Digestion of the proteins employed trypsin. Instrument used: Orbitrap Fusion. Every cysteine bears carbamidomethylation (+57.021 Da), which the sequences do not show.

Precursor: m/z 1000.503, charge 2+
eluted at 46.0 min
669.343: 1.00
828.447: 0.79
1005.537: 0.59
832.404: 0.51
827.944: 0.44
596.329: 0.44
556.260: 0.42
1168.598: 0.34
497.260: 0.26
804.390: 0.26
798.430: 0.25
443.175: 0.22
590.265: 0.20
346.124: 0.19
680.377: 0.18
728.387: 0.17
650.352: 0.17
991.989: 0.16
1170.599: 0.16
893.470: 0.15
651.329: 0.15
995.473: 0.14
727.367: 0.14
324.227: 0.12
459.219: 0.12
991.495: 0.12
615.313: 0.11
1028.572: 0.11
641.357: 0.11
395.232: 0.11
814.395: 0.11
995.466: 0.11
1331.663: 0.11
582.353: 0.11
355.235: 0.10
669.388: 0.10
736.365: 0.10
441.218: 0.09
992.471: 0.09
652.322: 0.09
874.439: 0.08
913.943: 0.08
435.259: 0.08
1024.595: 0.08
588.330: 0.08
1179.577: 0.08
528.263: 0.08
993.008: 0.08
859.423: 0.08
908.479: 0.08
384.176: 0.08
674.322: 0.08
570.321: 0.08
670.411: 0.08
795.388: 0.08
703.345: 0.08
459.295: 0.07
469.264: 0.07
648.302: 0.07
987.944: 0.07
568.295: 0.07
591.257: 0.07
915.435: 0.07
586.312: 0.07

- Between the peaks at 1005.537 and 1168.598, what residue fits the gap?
  The gap equals 163.061 and corresponds to tyrosine (Y), which has a residue mass of 163.063.

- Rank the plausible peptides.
  - TDEPLLYYPLDSWFIK | very strong

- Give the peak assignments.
  324.227: internal PLL
346.124: b3
443.175: b4
528.263: a5
556.260: b5
650.352: internal PLLYY
651.329: b6-H2O
669.343: b6
680.377: y5
814.395: b7-H2O
827.944: y13^2
828.447: y13^2 isotope
832.404: b7
908.479: y7
991.495: prec-H2O^2
991.989: prec-NH3^2
995.473: b8
1005.537: y8
1168.598: y9
1331.663: y10

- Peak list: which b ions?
  b3, b4, b5, b6, b7 and b8.

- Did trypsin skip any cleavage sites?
  Missed cleavages: none.